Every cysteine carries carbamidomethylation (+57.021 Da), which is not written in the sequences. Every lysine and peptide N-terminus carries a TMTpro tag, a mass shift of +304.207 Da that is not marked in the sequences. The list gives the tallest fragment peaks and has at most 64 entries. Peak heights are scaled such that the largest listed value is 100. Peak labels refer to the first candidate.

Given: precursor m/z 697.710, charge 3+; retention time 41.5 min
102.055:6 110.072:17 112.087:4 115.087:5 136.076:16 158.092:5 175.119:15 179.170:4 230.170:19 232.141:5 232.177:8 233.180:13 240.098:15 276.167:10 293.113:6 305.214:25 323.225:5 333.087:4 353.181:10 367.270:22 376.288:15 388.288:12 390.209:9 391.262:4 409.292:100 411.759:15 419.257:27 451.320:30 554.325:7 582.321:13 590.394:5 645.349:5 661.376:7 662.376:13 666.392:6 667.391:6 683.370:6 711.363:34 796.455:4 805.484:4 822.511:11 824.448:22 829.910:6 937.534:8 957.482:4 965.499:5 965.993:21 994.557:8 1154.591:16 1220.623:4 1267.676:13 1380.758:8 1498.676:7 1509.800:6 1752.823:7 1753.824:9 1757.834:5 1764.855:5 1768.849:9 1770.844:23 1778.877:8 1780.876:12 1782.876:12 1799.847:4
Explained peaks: 451.320 = y1+ +K | 822.511 = y4+ +NTR | 411.759 = y4++ | 994.557 = y6+ +GD | 1267.676 = y8+ +LC | 1380.758 = y9+ +L | 1509.800 = y10+ +E | 419.257 = b1+ +N | 582.321 = b2+ +Y | 711.363 = b3+ +E | 824.448 = b4+ +L | 937.534 = b5+ +L | 1154.591 = b7+ +CG | 590.394 = y2-NH3+ | 805.484 = y4-NH3+ | 391.262 = a1+ | 554.325 = a2+ | 683.370 = a3+ | 796.455 = a4+ | 333.087 = int. CGD | 102.055 = immonium E | 112.087 = immonium R-NH3 | 136.076 = immonium Y | 305.214 = tag ion
Sequence: NYELLCGDNTRK, near certain
Monoisotopic mass: 2090.1076 Da; Intensity explained: 38%; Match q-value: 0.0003; Protein match: Serotransferrin (TF, Q29443); Position in protein: 245-256; Precursor neutral mass: 2090.108 Da; Order not shown by the fragments: N9-R11

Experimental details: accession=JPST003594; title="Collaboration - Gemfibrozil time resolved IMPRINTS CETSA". The sample analysed here came from Homo sapiens. Conditions of this sample: strain: PC3; fraction: 12. Cleaved with trypsin. The instrument in this experiment was Q Exactive; ions were fragmented by HCD.